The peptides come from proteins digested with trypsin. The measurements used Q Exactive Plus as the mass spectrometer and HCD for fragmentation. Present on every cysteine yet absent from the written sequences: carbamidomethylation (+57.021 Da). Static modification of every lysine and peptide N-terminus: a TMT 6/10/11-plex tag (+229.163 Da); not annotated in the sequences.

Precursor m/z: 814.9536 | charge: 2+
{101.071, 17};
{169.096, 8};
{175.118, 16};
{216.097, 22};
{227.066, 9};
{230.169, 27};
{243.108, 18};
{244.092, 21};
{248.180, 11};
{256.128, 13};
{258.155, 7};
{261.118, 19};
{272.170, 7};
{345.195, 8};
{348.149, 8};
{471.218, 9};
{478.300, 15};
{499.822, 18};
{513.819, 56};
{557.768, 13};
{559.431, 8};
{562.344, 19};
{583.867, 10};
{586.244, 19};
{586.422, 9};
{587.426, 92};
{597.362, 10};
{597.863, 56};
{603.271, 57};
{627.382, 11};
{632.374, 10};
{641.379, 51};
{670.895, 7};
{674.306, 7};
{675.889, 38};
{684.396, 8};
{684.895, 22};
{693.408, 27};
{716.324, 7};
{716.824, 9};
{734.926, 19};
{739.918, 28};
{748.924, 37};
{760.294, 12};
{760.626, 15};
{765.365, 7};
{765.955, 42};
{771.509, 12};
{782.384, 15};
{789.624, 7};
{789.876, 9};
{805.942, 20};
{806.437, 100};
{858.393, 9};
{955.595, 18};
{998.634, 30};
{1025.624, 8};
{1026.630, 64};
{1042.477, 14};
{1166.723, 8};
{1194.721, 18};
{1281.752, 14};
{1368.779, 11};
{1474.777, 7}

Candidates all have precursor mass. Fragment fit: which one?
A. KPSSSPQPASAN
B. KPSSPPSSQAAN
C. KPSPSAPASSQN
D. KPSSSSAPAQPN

KPSPSAPASSQN (C). Matching the b and y ions to the spectrum gives 5 for A, 7 for B, 19 for C and 5 for D.

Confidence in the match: confident, 99%
Fragment matches: 806.437 = prec-NH3++; 587.426 = b_1; 1026.630 = b_6; 603.271 = y_6; 513.819 = b_6++; 597.863 = b_8++; 641.379 = b_9++; 675.889 = b_10-H2O++; 748.924 = b_11++; 998.634 = a_6; 739.918 = b_11-H2O++; 230.169 = intact tag; 216.097 = int. SQ; 684.895 = b_10++; 244.092 = y_2-NH3; 805.942 = prec-H2O++; 562.344 = b_7++; 261.118 = y_2; 586.244 = y_6-NH3; 243.108 = y_2-H2O; 1194.721 = b_8; 955.595 = b_5; 101.071 = Imm-Q; 1281.752 = b_9; 1042.477 = y_11; 256.128 = int. PSA; 771.509 = b_3; 1368.779 = b_10; 632.374 = b_9-H2O++; 471.218 = int. PASSQ; 858.393 = y_9; 559.431 = a_1; 348.149 = y_3; 169.096 = int. AP; 1166.723 = a_8; 674.306 = y_7